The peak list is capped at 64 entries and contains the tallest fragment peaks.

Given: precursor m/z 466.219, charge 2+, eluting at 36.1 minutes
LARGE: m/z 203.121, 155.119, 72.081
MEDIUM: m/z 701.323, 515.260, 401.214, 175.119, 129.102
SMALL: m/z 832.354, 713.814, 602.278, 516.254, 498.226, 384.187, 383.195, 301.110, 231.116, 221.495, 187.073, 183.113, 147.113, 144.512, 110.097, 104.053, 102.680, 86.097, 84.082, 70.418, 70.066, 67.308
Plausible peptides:
#1 VMGENPER | 0.99
PTMs: none | Calculated monoisotopic mass: 930.4229 Da | Intensity explained: 61% | Backbone bonds with an ion: 5 of 7 | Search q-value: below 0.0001 | From protein: PTS system mannose-specific EIIAB component (manL, A0A0H2ZLY8) | Taxon: Streptococcus pneumoniae
Peak assignments: a2 at 203.121 | imm(V) at 72.081 | y6 at 701.323 | y1 at 175.119 | y3 at 401.214 | y4 at 515.260 | imm(M) at 104.053 | y3-NH3 at 384.187 | b2 at 231.116 | y7 at 832.354 | y4-NH3 at 498.226 | internal-GE at 187.073 | imm(P) at 70.066

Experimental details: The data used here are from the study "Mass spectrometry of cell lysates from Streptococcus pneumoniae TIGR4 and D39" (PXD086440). Species in the dataset: Streptococcus pneumoniae TIGR4 and Streptococcus pneumoniae D39. The sample was digested using trypsin. What were the spectra measured on? Q Exactive HF.